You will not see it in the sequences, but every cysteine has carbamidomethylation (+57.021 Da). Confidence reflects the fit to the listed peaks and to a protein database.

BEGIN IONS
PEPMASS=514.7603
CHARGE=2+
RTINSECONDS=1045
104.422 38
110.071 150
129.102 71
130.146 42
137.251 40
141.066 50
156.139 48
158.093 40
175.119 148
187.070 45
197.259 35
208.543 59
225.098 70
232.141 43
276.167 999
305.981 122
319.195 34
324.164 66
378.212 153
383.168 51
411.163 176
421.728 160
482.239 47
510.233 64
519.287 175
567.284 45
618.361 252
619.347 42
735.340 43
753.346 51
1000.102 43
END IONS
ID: ADSHVKDTR (0.99)
PTMs: none
Chemical formula: C41H69N15O16
Calculated monoisotopic mass: 1027.5047 Da
Bonds covered: 6 of 8
From protein: Sickle tail protein homolog (KIAA1217, Q5T5P2)
Measured neutral mass: 1027.506 Da
Ions assigned: 110.071 = Imm-H, 158.093 = y1-NH3, 175.119 = y1, 187.070 = b2, 225.098 = SH internal, 276.167 = y2, 324.164 = SHV internal, 378.212 = y6^2, 383.168 = a4, 411.163 = b4, 421.728 = y7^2, 482.239 = a5, 510.233 = b5, 519.287 = y4, 618.361 = y5, 735.340 = b7-H2O, 753.346 = b7

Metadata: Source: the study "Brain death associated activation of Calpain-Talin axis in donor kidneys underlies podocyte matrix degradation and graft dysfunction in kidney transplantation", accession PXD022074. Species: Homo sapiens. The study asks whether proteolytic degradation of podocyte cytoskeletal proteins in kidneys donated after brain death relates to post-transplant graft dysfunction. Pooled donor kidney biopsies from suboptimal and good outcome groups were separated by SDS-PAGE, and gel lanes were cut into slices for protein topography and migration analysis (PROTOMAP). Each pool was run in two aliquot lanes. Recorded for this sample: run type: fraction series; material: kidney cortex biopsy, pooled; fraction: gel slice 05. Cleaved with trypsin. The data come from Q Exactive HF.